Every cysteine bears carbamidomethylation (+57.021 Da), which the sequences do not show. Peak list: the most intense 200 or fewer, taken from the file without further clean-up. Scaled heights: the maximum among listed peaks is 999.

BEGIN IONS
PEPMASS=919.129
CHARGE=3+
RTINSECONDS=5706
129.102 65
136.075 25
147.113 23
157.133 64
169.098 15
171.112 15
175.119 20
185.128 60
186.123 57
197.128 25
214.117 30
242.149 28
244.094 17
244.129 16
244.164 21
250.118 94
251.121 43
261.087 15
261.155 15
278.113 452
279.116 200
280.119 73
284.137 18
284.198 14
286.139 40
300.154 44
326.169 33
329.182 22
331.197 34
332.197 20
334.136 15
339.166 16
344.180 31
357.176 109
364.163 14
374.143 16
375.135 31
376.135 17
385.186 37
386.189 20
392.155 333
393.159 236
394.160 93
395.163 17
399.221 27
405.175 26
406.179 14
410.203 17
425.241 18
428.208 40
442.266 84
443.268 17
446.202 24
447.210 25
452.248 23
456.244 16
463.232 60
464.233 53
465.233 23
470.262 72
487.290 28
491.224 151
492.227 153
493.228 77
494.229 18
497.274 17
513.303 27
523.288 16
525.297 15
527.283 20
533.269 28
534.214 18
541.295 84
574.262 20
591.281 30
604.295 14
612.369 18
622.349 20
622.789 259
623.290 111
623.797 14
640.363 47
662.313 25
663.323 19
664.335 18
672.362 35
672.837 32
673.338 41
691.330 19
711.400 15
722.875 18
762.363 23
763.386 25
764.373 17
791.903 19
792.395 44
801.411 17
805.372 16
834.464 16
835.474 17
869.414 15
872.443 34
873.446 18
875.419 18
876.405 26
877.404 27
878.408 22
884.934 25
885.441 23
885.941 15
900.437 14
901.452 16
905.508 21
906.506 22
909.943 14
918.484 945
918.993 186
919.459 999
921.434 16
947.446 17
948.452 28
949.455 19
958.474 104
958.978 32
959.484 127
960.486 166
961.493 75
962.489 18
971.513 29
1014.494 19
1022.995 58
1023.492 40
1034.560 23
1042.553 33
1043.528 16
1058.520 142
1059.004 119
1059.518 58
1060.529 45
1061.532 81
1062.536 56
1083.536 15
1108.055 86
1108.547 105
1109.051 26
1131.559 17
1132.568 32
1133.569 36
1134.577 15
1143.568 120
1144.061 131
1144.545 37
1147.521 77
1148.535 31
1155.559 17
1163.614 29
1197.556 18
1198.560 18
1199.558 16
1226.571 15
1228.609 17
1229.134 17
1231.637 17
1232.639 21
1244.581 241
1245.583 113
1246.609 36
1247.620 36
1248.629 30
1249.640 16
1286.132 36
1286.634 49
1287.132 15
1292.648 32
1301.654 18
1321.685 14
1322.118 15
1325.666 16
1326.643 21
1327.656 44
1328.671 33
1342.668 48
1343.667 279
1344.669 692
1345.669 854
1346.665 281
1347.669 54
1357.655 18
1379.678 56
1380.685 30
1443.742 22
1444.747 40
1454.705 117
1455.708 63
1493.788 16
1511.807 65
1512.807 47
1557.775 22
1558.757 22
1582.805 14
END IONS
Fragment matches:
m/z 622.789: y13++
m/z 1244.581: y13+
m/z 1058.520: y21++
m/z 1144.061: y23++ iso1
m/z 1143.568: y23++
m/z 1454.705: y15+
m/z 1245.583: y13+ iso1
m/z 623.290: y13++ iso1
m/z 357.176: b4+
m/z 1108.547: y22++ iso1
m/z 958.474: y19++
m/z 1108.055: y22++
m/z 442.266: a5+
m/z 541.295: b6+
m/z 1147.521: y12+
m/z 470.262: b5+
m/z 129.102: y1-H2O+
m/z 1511.807: b15+
m/z 157.133: a2+
m/z 1455.708: y15+ iso1
m/z 185.128: b2+
m/z 1022.995: y20++
m/z 1286.634: y26++ iso1
m/z 1512.807: b15+ iso1
m/z 640.363: b7+
m/z 792.395: y9+
m/z 300.154: b3+
m/z 673.338: y8-H2O+
m/z 286.139: DGL internal
m/z 1023.492: y20++ iso1
m/z 1286.132: y26++
m/z 958.978: y19++ iso1
m/z 1148.535: y12+ iso1
m/z 533.269: y6+
m/z 242.149: GLA internal
m/z 513.303: a6+
m/z 1109.051: y22++ iso2
m/z 884.934: y18++
m/z 885.441: y18++ iso1
m/z 452.248: b5-H2O+
m/z 147.113: y1+
m/z 329.182: a4+
m/z 574.262: y12++
m/z 622.349: b7-H2O+
m/z 691.330: y8+
m/z 791.903: y16++
m/z 1014.494: y20-NH3++
m/z 1301.654: b13+
m/z 1357.655: y14+
m/z 612.369: a7+
m/z 443.268: a5+ iso1
m/z 1155.559: b12-H2O+
m/z 1131.559: b23-H2O++
m/z 244.094: ADG internal
m/z 1228.609: y25++
m/z 1493.788: b15-H2O+
m/z 523.288: b6-H2O+
m/z 921.434: y10+
m/z 244.129: y2-NH3+
m/z 339.166: b4-H2O+
m/z 261.155: y2+
m/z 1287.132: y26++ iso2
m/z 1226.571: y13-H2O+
m/z 711.400: b8+
m/z 885.941: y18++ iso2
m/z 1582.805: y16+
m/z 604.295: y7+
m/z 623.797: y13++ iso2
m/z 284.198: LAV internal
Leading candidate: LADGLAVAEFADKPLPPEETSAGGSANK - 0.99
Modifications: none | Theoretical neutral mass: 2754.3712 Da | Intensity explained: 27% | Backbone bonds with an ion: 21 of 27 | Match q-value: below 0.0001

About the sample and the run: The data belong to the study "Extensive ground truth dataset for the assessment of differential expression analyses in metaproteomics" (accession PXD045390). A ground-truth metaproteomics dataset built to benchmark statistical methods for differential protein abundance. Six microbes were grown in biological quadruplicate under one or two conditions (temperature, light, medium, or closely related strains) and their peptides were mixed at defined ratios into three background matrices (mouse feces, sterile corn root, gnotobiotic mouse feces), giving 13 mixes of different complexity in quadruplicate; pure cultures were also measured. The peptides result from digestion with trypsin. The spectra come from Orbitrap Exploris 480, and fragmentation was by HCD.